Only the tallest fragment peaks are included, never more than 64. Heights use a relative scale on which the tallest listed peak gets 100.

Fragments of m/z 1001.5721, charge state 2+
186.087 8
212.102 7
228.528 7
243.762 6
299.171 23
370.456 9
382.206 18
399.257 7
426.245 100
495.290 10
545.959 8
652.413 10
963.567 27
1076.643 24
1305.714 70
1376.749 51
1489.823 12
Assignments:
ion	m/z
y4+	426.245
y6+	652.413
y9+	963.567
y10+	1076.643
y13+	1305.714
y14+	1376.749
y15+	1489.823
b2+	186.087
b3+	299.171
b4-H2O+	382.206
b5-H2O+	495.290
internal-ALTL	399.257
Best match: NALTLLAGGDLPVDLLPPGR - 90%
Elemental formula: C90H152N24O27
Mass error: +1.9 ppm
Intensity explained: 90%
Protein: Outer membrane efflux protein (CCNA_00849, A0A0H3C7Y7)
Observed mass: 2001.130 Da
Residues the ladder does not order: N1-A2, T4-L5, G8-D10, P12-D14, P17-R20

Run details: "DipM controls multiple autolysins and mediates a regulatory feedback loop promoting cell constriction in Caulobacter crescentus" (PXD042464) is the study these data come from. Taxonomy: Caulobacter vibrioides. Formaldehyde-crosslinked cells grown in M2G with xylose were lysed (French press, Triton X-100), anti-FLAG magnetic bead pull-down, on-bead trypsin digestion, C18 cleanup, LC-MS/MS on Q Exactive Plus. Conditions of this sample: strain: NA1000 derivative; material: cells; extract: anti-FLAG co-immunoprecipitation after formaldehyde crosslinking. Protease used: trypsin. The peptide ions were fragmented by HCD; the mass spectrometer was Q Exactive Plus.